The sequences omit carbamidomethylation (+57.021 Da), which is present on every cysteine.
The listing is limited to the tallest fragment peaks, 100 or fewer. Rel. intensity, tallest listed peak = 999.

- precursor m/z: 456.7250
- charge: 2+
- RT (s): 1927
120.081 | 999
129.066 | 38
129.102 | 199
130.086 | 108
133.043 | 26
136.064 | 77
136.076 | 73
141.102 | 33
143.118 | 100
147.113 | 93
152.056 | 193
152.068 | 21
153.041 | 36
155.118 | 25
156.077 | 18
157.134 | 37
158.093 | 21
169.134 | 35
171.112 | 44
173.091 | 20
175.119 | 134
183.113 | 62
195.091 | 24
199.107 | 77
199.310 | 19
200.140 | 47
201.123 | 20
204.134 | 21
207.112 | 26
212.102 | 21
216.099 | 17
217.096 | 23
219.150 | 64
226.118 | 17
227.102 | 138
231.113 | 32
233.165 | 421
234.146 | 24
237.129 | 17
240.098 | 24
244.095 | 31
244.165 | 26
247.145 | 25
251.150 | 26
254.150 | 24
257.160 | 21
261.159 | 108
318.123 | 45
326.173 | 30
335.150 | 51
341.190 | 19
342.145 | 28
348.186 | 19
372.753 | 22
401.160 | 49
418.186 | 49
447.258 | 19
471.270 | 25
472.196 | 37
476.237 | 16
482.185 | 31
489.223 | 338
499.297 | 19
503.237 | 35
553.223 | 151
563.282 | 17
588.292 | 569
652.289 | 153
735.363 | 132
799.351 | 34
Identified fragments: {"175.12": "y_1+", "335.15": "y_2+", "482.19": "y_3+", "553.22": "y_4+", "652.29": "y_5+", "799.35": "y_6+", "261.16": "b_2+", "158.09": "y_1-NH3+", "318.12": "y_2-NH3+", "418.19": "y_3-CH4SO+", "489.22": "y_4-CH4SO+", "588.29": "y_5-CH4SO+", "735.36": "y_6-CH4SO+", "233.17": "a_2+", "120.08": "F immonium", "133.04": "C(cam) immonium"}
Peptide call: LFVAM[+15.9949]CR
Match confidence: very high
Modified residues: oxidation on M5; Calculated mass: 911.4357 Da; Error: -0.3 ppm; Backbone bonds with an ion: 6 of 6; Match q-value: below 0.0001; Protein: Macrodomain Ori protein (PMI3296, B4F1T7); Residues the ladder does not order: none

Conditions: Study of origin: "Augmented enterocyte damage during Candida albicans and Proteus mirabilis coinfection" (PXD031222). The study's record names Candida albicans and Proteus mirabilis HI4320. Recorded for this sample: strain: HI4320; medium: KBM cell culture medium; treatment: none (unconditioned medium); time: 5 h. Proteolytic enzyme: trypsin. MS instrument: Q Exactive HF.